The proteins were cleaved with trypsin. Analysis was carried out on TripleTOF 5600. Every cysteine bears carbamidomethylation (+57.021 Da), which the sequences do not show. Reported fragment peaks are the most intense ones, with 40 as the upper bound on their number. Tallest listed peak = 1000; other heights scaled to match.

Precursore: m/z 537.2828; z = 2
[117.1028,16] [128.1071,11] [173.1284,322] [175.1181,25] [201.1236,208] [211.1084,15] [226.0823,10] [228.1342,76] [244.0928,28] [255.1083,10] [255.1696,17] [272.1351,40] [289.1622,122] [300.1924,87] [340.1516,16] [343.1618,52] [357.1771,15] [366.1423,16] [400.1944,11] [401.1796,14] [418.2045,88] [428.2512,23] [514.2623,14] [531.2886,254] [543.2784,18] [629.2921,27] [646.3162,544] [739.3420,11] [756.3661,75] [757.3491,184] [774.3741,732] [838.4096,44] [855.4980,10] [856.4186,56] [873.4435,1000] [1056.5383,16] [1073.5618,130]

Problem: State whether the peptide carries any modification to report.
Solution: None to report.

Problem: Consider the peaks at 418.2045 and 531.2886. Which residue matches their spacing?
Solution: The distance between the peaks is 113.0841, which fits the residue mass of leucine or isoleucine (L/I), 113.0841.

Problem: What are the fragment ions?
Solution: 175.12 is y1, 289.16 is y2, 418.20 is y3, 531.29 is y4, 646.32 is y5, 774.37 is y6, 873.44 is y7, 201.12 is b2, 300.19 is b3, 428.25 is b4, 543.28 is b5, 272.14 is y2-NH3, 400.19 is y3-H2O, 401.18 is y3-NH3, 514.26 is y4-NH3, 629.29 is y5-NH3, 756.37 is y6-H2O, 757.35 is y6-NH3, 856.42 is y7-NH3, 173.13 is a2, 1073.56 is parent, 228.13 is int. VQ, 244.09 is int. QD, 343.16 is int. VQD, 357.18 is int. QDL

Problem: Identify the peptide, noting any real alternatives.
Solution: SIVQDLENR
Estimated probability: 99%

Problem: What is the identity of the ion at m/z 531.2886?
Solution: That's y4 at m/z 531.2886, in other words the last 4 residues (LENR), charge 1+.

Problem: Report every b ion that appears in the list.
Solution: b2, b3, b4 and b5.

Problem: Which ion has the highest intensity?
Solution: The ion y7 gives the peak at m/z 873.4435; it corresponds to the last 7 residues (VQDLENR), charge 1+.